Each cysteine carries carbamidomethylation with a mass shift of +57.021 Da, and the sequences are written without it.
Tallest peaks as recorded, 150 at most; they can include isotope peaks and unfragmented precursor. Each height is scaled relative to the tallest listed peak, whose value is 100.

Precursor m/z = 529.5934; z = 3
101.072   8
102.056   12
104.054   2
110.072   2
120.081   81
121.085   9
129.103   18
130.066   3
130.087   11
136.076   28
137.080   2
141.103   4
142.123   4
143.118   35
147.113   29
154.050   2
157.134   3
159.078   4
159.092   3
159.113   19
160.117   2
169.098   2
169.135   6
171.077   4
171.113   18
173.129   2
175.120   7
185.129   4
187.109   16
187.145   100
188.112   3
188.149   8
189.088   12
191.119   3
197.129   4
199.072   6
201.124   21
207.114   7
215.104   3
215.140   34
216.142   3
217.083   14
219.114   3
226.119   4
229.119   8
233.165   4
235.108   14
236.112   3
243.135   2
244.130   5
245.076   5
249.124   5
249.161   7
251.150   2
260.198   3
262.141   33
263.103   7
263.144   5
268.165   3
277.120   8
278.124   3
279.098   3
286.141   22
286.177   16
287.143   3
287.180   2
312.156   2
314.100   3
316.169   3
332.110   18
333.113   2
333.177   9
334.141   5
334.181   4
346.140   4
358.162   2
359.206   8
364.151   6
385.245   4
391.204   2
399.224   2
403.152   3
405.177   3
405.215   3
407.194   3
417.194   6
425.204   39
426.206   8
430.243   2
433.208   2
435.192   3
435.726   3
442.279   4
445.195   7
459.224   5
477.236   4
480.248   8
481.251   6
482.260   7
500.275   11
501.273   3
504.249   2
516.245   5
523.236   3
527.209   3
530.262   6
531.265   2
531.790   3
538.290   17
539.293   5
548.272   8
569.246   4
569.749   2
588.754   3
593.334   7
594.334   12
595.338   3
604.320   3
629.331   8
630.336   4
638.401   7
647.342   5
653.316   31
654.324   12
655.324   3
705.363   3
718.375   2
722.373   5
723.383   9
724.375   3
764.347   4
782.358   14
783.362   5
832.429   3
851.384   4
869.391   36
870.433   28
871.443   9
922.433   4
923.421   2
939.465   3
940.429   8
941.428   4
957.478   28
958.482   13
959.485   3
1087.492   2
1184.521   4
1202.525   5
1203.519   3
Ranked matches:
  TIAVDFASEDIYDK (0.99)
Modifications: none
Formula: C71H107N15O26
Monoisotopic mass: 1585.7512 Da
Explained intensity: 70%
Backbone bonds with an ion: 12 of 13
Species: Homo sapiens
Measured neutral mass: 1585.758 Da
Peak labels:
y1 147.11
y2 262.14
y3 425.20
y4 538.29
y5 653.32
y6 782.36
y7 869.39
y8 940.43
y9 1087.49
y10 1202.53
b2 215.14
b3 286.18
b4 385.25
b5 500.28
b6 647.34
b7 718.38
y1-H2O 129.10
y1-NH3 130.09
y2-H2O 244.13
y3-H2O 407.19
y6-H2O 764.35
y7-H2O 851.38
y10-H2O 1184.52
b2-H2O 197.13
b3-H2O 268.17
b5-H2O 482.26
b6-H2O 629.33
a2 187.15
int(AV-CO) 143.12
int(IA-CO) 157.13
int(AS) 159.08
int(AV) 171.11
int(IA) 185.13
int(VD-CO) 187.11
int(SE-CO) 189.09
int(FA-CO) 191.12
int(SE-H2O) 199.07
int(DI-CO) 201.12
int(VD) 215.10
int(SE) 217.08
int(FA) 219.11
int(DI) 229.12
int(DF-CO) 235.11
int(ED) 245.08
int(DF) 263.10
int(YD) 279.10
int(AVD) 286.14
int(SED-H2O) 314.10
int(SED) 332.11
int(DFA) 334.14
int(EDI) 358.16
int(IAVD) 399.22
int(AVDF) 433.21
int(FASE) 435.19
int(SEDI) 445.20
imm E 102.06
imm F 120.08
imm Y 136.08
imm F 13C 121.09
imm Y 13C 137.08
int(VD-CO) 13C 188.11
a2 13C 188.15
b2 13C 216.14
int(DF-CO) 13C 236.11
y2 13C 263.14
int(AVD) 13C 287.14
b3 13C 287.18
int(SED) 13C 333.11
y3 13C 426.21
y4 13C 539.29
b6-H2O 13C 630.34
y5 13C 654.32
y5 13C2 655.32
y6 13C 783.36
y8 13C 941.43
y10 13C 1203.52

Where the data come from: Organism of origin: Homo sapiens. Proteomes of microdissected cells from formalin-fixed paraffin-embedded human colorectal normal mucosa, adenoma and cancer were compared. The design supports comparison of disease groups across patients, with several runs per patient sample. Cleavage enzyme: trypsin. Method used for fragmentation: HCD.